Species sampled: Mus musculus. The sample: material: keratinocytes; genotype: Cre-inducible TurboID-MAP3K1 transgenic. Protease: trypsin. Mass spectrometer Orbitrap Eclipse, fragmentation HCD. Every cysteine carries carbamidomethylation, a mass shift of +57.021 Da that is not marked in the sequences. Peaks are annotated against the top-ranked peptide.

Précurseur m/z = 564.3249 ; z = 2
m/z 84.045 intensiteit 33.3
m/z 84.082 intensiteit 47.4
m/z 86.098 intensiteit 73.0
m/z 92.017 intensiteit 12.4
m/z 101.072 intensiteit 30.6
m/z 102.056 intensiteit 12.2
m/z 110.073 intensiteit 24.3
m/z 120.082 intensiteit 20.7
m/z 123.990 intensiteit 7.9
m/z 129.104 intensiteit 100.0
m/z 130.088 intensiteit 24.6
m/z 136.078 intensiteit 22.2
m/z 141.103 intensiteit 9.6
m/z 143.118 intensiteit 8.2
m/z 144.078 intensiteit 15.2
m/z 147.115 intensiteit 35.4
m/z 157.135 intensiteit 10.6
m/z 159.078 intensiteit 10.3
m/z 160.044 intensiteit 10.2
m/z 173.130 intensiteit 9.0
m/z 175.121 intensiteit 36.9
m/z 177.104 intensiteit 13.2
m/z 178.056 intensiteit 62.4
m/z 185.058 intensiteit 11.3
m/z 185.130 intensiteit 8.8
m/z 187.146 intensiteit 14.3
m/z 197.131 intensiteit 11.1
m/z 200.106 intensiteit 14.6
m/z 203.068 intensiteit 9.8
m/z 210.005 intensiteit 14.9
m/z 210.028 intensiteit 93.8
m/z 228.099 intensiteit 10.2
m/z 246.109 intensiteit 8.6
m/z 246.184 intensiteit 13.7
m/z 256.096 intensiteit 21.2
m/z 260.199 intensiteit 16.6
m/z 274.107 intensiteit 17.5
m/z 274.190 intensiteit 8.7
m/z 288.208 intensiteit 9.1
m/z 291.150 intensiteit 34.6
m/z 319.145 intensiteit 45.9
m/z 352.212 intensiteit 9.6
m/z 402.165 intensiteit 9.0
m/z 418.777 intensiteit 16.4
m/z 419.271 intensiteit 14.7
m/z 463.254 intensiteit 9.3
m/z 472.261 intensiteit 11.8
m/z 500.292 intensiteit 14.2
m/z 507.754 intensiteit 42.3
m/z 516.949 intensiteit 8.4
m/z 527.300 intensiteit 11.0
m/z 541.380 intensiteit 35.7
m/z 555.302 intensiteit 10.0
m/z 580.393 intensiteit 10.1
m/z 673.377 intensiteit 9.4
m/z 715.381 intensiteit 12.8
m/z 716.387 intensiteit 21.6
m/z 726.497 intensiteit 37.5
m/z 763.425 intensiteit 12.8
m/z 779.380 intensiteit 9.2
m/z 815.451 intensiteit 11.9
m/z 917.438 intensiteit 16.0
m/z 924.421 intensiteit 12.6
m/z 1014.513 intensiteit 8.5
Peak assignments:
mz,ion
147.115,y1
260.199,y2
541.380,y5
726.497,y7
203.068,b2
274.107,b3
402.165,b4
129.104,y1-H2O
130.088,y1-NH3
419.271,y8-NH3(2+)
185.058,b2-H2O
256.096,b3-H2O
246.109,a3
84.045,imm(Q-NH3)
84.082,imm(K-NH3)
86.098,imm(L/I)
101.072,imm(Q)
Call: [Formyl]-SSAQGKPLALK [65%]; S[Formyl]SAQGKPLALK [10%]; SS[Formyl]AQGKPLALK [10%]
The doubt is over which residue is modified.
From protein: Ran GTPase-activating protein 1 (Rangap1, P46061)
Location: 173-183
Organism: Mus musculus